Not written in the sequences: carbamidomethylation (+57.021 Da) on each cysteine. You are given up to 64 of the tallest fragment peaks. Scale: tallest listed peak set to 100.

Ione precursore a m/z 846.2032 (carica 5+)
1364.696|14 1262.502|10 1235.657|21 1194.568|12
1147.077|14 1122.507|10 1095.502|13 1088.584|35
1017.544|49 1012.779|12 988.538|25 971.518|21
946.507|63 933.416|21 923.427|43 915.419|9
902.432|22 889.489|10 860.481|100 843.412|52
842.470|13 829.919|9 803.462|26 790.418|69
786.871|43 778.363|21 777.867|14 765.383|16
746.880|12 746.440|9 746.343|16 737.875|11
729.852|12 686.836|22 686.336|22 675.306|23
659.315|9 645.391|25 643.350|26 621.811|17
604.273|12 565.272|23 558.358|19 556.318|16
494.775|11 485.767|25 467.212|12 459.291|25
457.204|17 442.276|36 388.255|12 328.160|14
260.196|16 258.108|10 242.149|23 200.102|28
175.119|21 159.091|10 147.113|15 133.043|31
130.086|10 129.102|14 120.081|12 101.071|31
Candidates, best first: {"ATEQHHTQPVLESNLCPDWPSHSEDASALQGGTSVAQIK isolated at M+1": "high, 90%"}
Modified residues: only the fixed ones
Chemical formula: C179H277N53O64S
Monoisotopic mass: 4224.9771 Da
From protein: Golgin subfamily B member 1 (GOLGB1, Q14789)
Location: 1270-1308
Organism: Homo sapiens
Precursor neutral mass: 4225.980 Da (M+1 peak)
Matched peaks:
- 101.071: imm. Q
- 129.102: y1-H2O
- 130.086: y1-NH3
- 133.043: imm. C(cam)
- 147.113: y1
- 159.091: imm. W
- 200.102: int AQ
- 242.149: int LQ
- 258.108: int EQ
- 260.196: y2
- 388.255: y3
- 459.291: y4
- 467.212: b8^2
- 485.767: y10-H2O^2
- 494.775: y10^2
- 558.358: y5
- 565.272: b10^2
- 621.811: b11^2
- 645.391: y6
- 686.336: b12^2
- 686.836: b12^2 M+1
- 729.852: b13^2
- 746.440: y7
- 777.867: b14-H2O^2
- 778.363: b14-NH3^2
- 786.871: b14^2
- 803.462: y8
- 842.470: y9-H2O
- 843.412: b15^2
- 860.481: y9
- 923.427: b16^2
- 933.416: b8
- 971.518: y10-NH3
- 988.538: y10
- 1122.507: b19^2

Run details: Organism of origin: Homo sapiens. Sample conditions: method: strong cation exchange fractionation; extract: strong cation exchange peptide fraction; fraction: SCX fraction 5. Protein digestion was performed with trypsin. The technique used to fragment the peptides was HCD.